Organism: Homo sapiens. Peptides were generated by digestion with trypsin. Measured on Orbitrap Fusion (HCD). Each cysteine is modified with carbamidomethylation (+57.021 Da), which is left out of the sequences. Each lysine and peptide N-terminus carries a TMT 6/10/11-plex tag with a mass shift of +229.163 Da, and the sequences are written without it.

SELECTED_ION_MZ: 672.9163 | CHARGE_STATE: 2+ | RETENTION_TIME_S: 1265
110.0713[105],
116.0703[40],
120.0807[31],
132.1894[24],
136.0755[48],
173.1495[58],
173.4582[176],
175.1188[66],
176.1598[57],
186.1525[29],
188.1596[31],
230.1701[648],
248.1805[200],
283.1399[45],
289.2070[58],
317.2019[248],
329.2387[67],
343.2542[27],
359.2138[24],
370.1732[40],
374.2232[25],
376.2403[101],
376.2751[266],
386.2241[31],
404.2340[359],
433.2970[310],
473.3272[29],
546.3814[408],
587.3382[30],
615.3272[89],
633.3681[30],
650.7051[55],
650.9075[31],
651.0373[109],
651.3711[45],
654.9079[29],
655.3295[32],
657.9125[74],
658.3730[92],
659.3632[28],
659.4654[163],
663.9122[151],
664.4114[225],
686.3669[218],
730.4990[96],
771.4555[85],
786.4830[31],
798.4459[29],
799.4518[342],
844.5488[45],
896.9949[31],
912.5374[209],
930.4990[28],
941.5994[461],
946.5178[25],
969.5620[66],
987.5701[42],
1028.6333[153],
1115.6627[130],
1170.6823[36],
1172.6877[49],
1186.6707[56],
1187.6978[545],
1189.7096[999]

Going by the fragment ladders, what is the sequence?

The precursor ion at m/z 672.9163 carries charge 2+, so its neutral mass is 1343.818 Da.

Start at 19.018 (water plus a proton) and follow the y series from the C-terminus:
y1 376.2751: +357.2573 = K(+229.16)
y2 433.2970: +57.0219 = G
y3 546.3814: +113.0844 = L/I
y4 659.4654: +113.0840 = L/I
y5 730.4990: +71.0336 = A
y6 844.5488: +114.0498 = N
y7 941.5994: +97.0506 = P
y8 1028.6333: +87.0339 = S
Going from the last y ion to the whole peptide (MH+): 316.19 = S with the terminal +229.16

b series, read from the N-terminus, starting from a proton (1.007):
b1 317.2019: +316.1946 = S with the terminal +229.16
b2 404.2340: +87.0321 = S
b4 615.3272: +211.0932 = a mass that would fit N + P
b5 686.3669: +71.0397 = A
b6 799.4518: +113.0849 = L/I
b7 912.5374: +113.0856 = L/I
b8 969.5620: +57.0246 = G
Delta mass, final b ion to full peptide (MH+ minus water): 357.25 = K(+229.16)

The peptide assignment is SSPNAILGK, for which the calculated mass is 1343.818 Da. The mass differences alone cannot distinguish L from I.

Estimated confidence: 99%
Interpreted peaks: 230.17: tag ion, 283.14: int(PNA), 289.21: a1, 317.20: b1, 370.17: int(SPNA), 376.24: a2, 376.28: y1, 386.22: b2-H2O, 404.23: b2, 433.30: y2, 546.38: y3, 587.34: a4, 615.33: b4, 658.37: a5, 659.47: y4, 663.91: prec-H2O^2, 664.41: prec-H2O^2 isotope, 686.37: b5, 730.50: y5, 771.46: a6, 799.45: b6, 844.55: y6, 912.54: b7, 941.60: y7, 969.56: b8, 1028.63: y8